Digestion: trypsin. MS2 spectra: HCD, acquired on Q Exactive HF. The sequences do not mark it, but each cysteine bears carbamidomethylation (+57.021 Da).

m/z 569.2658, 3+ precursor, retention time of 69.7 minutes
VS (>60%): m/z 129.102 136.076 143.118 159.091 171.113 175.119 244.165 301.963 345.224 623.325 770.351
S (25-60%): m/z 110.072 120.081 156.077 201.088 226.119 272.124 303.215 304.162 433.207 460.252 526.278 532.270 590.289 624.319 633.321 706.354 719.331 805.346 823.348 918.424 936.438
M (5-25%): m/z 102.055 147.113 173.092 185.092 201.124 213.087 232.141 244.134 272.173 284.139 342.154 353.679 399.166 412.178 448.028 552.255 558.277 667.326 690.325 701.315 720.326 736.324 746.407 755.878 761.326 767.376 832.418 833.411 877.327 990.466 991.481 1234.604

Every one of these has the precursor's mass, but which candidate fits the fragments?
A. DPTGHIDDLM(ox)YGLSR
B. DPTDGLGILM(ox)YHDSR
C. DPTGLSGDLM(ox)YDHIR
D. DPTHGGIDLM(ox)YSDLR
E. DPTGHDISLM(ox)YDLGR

Which one? E, DPTGHDISLM(ox)YDLGR. The b and y ion matches total 3 for A, 2 for B, 2 for C, 2 for D and 11 for E.

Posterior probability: 99%
Peak assignments: y5 623.325, y3 345.224, immonium Y 136.076, y1 175.119, y6 770.351, y4 460.252, immonium H 110.072, b8 823.348, y6-CH4SO 706.354, y7-H2O^2+ 433.207, b9 936.438, b8-H2O 805.346, b9-H2O 918.424, a2 185.092, y2 232.141, b7 736.324, b8^2+ 412.178, b2 213.087